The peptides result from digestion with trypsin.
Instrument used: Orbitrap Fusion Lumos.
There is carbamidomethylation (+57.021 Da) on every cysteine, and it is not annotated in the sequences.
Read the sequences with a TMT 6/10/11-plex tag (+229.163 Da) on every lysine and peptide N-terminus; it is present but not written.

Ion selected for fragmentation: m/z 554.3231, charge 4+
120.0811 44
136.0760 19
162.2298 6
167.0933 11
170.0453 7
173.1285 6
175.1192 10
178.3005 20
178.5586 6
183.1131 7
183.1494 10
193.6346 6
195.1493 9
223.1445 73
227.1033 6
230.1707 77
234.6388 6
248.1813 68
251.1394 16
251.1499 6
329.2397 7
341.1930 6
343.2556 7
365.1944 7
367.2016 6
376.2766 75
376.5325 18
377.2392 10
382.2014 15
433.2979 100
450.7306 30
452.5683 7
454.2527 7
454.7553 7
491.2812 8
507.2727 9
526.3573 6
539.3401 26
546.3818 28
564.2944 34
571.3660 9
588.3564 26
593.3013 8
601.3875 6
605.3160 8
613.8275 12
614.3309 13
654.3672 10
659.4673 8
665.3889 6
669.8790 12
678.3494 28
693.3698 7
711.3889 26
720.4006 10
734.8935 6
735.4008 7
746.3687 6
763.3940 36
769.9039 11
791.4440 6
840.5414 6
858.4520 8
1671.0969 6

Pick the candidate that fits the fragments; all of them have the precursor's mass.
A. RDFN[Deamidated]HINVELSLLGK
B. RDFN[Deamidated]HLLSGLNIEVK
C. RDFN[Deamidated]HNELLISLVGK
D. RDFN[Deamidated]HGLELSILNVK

A. How many b and y ions does each candidate match? 15 for A, 6 for B, 6 for C and 5 for D.

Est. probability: 95%
Marked peaks:
y1	376.2766
y2	433.2979
y3	546.3818
y4	659.4673
b2 2+	251.1499
b4	763.3940
b4 2+	382.2014
b5 2+	450.7306
b6 2+	507.2727
b7 2+	564.2944
b7 3+	376.5325
b8 2+	613.8275
b9 2+	678.3494
b9 3+	452.5683
b10 2+	734.8935
b4-NH3	746.3687
b8-NH3 2+	605.3160
a4	735.4008
int(HIN)	365.1944
imm. F	120.0811
whole tag	230.1707
b8 2+ isotope	614.3309